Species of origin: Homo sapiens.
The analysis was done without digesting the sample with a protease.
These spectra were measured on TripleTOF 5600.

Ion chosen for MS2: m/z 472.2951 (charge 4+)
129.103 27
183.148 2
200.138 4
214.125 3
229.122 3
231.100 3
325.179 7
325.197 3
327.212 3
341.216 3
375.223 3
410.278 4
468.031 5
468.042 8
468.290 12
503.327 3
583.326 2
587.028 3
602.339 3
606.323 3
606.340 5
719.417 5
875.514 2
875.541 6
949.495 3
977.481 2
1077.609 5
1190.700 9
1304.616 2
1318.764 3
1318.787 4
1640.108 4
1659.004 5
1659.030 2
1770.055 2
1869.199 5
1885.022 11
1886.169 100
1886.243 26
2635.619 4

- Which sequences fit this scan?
  KVNLLKIKTELCKKEV, almost certain, 99%

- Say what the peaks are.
  - 229.122: y2-H2O
- 375.223: y3
- 468.042: parent-NH3^4+
- 468.290: parent-NH3^4+ M+1
- 503.327: y4
- 606.323: y5
- 719.417: y6
- 949.495: y8
- 1077.609: y9
- 1190.700: y10
- 1318.787: y11
- 1659.004: y14
- 1886.169: parent

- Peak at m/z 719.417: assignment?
  The signal at m/z 719.417 corresponds to y6, namely the last 6 residues (LCKKEV), charge 1+.

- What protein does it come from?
  Golgi apparatus protein 1 (GLG1, Q92896), residues 1035 to 1050.